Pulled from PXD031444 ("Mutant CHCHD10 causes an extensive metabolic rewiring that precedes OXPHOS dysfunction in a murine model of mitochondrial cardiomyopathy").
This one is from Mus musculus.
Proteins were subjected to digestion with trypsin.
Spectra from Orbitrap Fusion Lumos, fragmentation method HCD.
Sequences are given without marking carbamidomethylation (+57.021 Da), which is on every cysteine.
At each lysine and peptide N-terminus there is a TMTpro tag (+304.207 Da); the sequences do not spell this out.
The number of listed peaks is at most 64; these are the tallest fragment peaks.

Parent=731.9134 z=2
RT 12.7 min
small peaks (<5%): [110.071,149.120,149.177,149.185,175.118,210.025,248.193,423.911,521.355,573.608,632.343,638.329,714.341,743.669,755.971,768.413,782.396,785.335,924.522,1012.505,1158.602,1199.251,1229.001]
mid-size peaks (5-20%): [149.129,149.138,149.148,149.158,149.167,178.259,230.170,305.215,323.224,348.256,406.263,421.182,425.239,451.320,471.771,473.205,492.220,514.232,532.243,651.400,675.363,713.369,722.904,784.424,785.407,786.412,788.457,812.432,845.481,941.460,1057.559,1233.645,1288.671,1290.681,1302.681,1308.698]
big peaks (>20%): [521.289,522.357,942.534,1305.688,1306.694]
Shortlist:
1. TDPGHEAK 99%
Calculated mass: 1461.8073 Da | Protein match: Complement C3 (C3, P01027) | Protein positions: 479-486 | Species: Mus musculus | Order not shown by the fragments: none
Peak identities: 110.071 = immonium H | 305.215 = whole tag | 406.263 = b1 | 421.182 = internal-PGHE | 451.320 = y1 | 471.771 = y6(2+) | 492.220 = internal-PGHEA | 521.289 = b2 | 522.357 = y2 | 651.400 = y3 | 675.363 = b4 | 722.904 = parent-18(2+) | 788.457 = y4 | 845.481 = y5 | 924.522 = y6-18 | 941.460 = b6 | 942.534 = y6 | 1012.505 = b7 | 1057.559 = y7